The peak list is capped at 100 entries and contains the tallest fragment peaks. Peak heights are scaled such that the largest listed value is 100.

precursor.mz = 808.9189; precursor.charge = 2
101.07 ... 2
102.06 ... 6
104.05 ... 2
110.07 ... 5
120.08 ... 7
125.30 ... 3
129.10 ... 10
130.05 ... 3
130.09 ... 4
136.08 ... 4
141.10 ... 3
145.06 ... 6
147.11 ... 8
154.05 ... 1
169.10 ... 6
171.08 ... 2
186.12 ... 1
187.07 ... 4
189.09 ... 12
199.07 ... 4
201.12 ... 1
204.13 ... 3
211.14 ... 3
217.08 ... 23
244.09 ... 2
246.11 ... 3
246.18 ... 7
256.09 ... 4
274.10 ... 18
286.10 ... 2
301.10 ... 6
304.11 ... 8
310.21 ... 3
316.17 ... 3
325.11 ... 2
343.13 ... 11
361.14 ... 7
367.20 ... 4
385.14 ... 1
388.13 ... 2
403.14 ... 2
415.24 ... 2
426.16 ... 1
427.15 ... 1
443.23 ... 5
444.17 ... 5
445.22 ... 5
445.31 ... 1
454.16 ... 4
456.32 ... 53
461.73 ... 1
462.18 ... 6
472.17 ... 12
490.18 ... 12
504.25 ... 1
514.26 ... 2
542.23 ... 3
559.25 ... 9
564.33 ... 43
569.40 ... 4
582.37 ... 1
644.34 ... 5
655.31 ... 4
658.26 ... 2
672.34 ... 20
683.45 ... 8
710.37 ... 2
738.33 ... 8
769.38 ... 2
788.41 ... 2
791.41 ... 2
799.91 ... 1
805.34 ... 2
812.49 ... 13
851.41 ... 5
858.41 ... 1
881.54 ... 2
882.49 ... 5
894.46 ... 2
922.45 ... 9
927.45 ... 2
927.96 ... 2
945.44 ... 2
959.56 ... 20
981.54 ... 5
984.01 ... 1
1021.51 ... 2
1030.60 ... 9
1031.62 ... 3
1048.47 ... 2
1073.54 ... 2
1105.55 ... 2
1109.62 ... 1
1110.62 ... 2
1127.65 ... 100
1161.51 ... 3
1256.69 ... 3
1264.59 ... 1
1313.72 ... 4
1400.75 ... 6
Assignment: SESGEPAFENIPIVK, very strong
Chemical formula: C72H113N17O25
Calculated monoisotopic mass: 1615.8094 Da
Precursor mass error: +8.6 ppm
Matched intensity: 75%
Backbone bonds with an ion: 12 of 14
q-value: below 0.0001
Neutral mass: 1615.823 Da
Order not fixed by the main ion series: S1-E2, P12-I13
Peak labels: 102.06 -> imm. E; 120.08 -> imm. F; 129.10 -> y1-H2O; 130.09 -> y1-NH3; 141.10 -> int. PA-CO; 145.06 -> int. SG; 147.11 -> y1; 169.10 -> int. PA; 187.07 -> int. GE; 189.09 -> a2; 199.07 -> b2-H2O; 211.14 -> int. IP; 217.08 -> b2; 244.09 -> int. EN; 246.18 -> y2; 256.09 -> int. ESG-H2O; 274.10 -> int. ESG; 286.10 -> b3-H2O; 304.11 -> b3; 310.21 -> int. PIV; 316.17 -> int. PAF; 343.13 -> b4-H2O; 361.14 -> b4; 403.14 -> int. ESGE; 456.32 -> y4; 472.17 -> b5-H2O; 490.18 -> b5; 504.25 -> int. FENI; 559.25 -> int. PAFEN; 564.33 -> y10^2; 569.40 -> y5; 672.34 -> int. PAFENI; 683.45 -> y6; 799.91 -> p-H2O^2; 805.34 -> b8; 812.49 -> y7; 959.56 -> y8; 1030.60 -> y9; 1110.62 -> y10-NH3; 1127.65 -> y10; 1161.51 -> b11; 1256.69 -> y11; 1313.72 -> y12; 1400.75 -> y13

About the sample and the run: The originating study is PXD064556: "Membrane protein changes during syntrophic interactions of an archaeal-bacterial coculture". Species listed for the study: Nitratidesulfovibrio vulgaris str. Hildenborough and Methanococcus maripaludis S2. Experimental condition: treatment: monoculture; material: whole cells; medium: CCMA medium, anaerobic, 37 °C; time: stationary phase. Proteins were proteolysed with trypsin. For these measurements the instrument was Orbitrap Exploris 480 and fragmentation was done by HCD.